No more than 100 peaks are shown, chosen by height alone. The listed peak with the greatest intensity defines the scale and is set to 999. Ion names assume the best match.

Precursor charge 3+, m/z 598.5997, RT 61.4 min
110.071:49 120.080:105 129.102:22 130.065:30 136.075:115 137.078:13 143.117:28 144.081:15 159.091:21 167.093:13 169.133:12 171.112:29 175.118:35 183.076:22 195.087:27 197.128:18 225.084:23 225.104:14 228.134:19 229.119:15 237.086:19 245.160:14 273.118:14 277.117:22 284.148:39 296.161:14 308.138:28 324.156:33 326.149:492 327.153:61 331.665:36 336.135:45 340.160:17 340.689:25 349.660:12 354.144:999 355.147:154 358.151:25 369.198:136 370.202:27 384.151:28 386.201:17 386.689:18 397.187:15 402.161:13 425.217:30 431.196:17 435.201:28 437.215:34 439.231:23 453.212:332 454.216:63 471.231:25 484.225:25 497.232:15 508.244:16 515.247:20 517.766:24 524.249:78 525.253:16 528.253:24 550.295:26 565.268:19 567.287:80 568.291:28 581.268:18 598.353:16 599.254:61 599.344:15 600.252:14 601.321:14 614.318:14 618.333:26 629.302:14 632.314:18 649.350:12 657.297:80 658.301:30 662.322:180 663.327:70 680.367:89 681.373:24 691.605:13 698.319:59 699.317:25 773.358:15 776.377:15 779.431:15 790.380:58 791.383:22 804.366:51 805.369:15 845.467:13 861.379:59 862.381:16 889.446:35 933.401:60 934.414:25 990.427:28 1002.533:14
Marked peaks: 175.118 y1, 369.198 y2, 484.225 y3, 698.319 y5, 349.660 y5^2, 861.379 y6, 431.196 y6^2, 990.427 y7, 195.087 b2, 358.151 b3, 471.231 b4, 528.253 b5, 657.297 b6, 804.366 b7, 933.401 b8, 167.093 a2, 629.302 a6, 110.071 Imm-H, 120.080 Imm-F, 136.075 Imm-Y, 137.078 Imm-Y 13C, 370.202 y2 13C, 658.301 b6 13C, 699.317 y5 13C, 805.369 b7 13C, 862.381 y6 13C
Proposed peptide: HGYIGEFEYVDDH[Carbamidomethyl]R
Chance of being right: 0.90
Elemental formula: C80H108N22O26
Calculated mass: 1792.7805 Da
Mass error: -1.8 ppm
Share of listed intensity explained: 21%
Bonds covered: 11 of 13
Neutral mass: 1792.777 Da

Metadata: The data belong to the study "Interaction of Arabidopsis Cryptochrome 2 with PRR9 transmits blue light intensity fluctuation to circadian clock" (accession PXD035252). Origin (species): Arabidopsis thaliana. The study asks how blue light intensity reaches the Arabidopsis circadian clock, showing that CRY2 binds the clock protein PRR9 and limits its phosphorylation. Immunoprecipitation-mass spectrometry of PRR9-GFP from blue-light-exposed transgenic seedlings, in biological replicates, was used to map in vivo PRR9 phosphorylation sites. Experimental condition: genotype: PRR9:PRR9-GFP transgenic; material: seedlings; treatment: blue light 40 µmol m-2 s-1; time: 5 h blue light from ZT0 (ZT5); medium: MS medium with 3% sucrose; extract: GFP-Trap immunoprecipitation of PRR9-GFP, on-bead trypsin digest. Digestion: trypsin. The spectra come from Orbitrap Fusion Lumos, and fragmentation was by HCD.